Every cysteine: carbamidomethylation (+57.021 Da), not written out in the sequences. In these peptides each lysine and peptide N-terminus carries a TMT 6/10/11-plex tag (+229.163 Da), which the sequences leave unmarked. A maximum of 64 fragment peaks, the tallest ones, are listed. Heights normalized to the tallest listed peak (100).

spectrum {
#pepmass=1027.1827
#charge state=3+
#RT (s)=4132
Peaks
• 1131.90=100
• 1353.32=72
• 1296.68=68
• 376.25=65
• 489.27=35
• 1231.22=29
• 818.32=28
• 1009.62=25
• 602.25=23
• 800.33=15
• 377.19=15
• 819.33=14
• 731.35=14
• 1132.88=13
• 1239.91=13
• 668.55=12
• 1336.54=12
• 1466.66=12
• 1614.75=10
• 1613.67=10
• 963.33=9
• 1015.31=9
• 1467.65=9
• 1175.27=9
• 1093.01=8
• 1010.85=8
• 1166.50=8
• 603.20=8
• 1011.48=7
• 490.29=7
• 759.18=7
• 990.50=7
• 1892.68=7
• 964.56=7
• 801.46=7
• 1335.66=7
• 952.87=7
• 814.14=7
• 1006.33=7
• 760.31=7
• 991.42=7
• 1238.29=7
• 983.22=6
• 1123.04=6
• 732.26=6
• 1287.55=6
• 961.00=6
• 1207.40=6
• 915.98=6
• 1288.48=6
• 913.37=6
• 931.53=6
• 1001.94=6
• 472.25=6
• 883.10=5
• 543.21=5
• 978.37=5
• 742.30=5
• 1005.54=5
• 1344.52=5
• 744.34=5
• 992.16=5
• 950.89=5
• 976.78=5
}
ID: ELAEQYENEMFDYEQLSELLK [firm, 99%]
Molecular formula: C132[13C]8H213N27[15N]2O46S; Calculated mass: 3078.5149 Da; Precursor mass error: +3.7 ppm; Cleavages seen: 10 of 20; Order taken from the database: E1-A3, E4-Q5, E7-E9, M10-Q15
What each peak is:
1131.90,b16^2
376.25,y1
489.27,y2
818.32,y5
602.25,y3
800.33,b5
377.19,y1+i
819.33,y5+i
731.35,y4
1239.91,b18^2
668.55,b9^2
1466.66,y10 or b10
1613.67,b11 or y11
963.33,b6
1175.27,b17^2
603.20,y3+i
490.29,y2+i
1335.66,b9
732.26,y4+i
913.37,y6-H2O
931.53,y6
1001.94,b14-H2O^2
543.21,b3

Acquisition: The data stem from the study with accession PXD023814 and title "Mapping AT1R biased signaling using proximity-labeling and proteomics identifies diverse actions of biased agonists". Sample organism: Homo sapiens. The sample: material: cells (streptavidin-enriched proximity-labeled proteins); genotype: doxycycline-inducible AT1R-APEX overexpression; extract: biotin-streptavidin enrichment; method: TMT multiplexed labeling, Orbitrap. Proteins were proteolysed with trypsin. Fragmentation: CID. The fragment scans are low resolution (about ±0.5 m/z).